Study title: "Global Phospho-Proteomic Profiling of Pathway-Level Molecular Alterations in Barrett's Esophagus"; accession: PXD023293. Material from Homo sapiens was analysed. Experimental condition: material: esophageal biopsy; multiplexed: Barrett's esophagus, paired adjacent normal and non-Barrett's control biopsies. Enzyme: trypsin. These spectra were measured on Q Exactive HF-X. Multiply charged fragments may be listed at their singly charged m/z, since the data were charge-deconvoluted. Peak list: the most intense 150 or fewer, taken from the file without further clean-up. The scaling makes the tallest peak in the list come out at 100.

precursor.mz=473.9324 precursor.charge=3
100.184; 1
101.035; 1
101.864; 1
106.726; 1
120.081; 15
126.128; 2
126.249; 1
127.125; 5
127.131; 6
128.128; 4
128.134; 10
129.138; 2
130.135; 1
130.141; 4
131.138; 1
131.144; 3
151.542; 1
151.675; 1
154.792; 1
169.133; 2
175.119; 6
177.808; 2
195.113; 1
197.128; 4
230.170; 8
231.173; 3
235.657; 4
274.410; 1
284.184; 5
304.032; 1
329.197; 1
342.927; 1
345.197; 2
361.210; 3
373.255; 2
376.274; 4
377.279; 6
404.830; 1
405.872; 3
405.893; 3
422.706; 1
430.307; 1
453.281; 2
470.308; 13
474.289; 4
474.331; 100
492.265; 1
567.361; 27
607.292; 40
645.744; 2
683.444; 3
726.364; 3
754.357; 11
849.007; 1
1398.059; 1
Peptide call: [+229.1629]-DFDFVPPVVR
ID confidence: confident, 99%
Formula: C65[13C]4H103N14[15N]O17
Theoretical neutral mass: 1418.7761 Da
Precursor error: -0.5 ppm
Intensity explained: 55%
Bond coverage: 8 of 9
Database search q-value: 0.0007
Source protein: Complement C3 (C3, P01024)
Position in protein: 1245-1254
Taxon: Homo sapiens
Measured neutral mass: 1418.775 Da
Order not fixed by the main ion series: none
Explained peaks: Imm-F = 120.081 | reporter ion = 126.128 | reporter ion = 127.125 | reporter ion = 127.131 | reporter ion = 128.128 | reporter ion = 128.134 | reporter ion = 129.138 | reporter ion = 130.135 | reporter ion = 130.141 | reporter ion = 131.138 | reporter ion = 131.144 | int VP-CO = 169.133 | y1 = 175.119 | int PP = 195.113 | int VP = 197.128 | intact tag = 230.170 | intact tag isotope = 231.173 | y4++ = 235.657 | y5++ = 284.184 | b1 = 345.197 | y3 = 373.255 | y4-NH3 = 453.281 | y4 = 470.308 | b2 = 492.265 | y5 = 567.361 | b3 = 607.292 | a4 = 726.364 | b4 = 754.357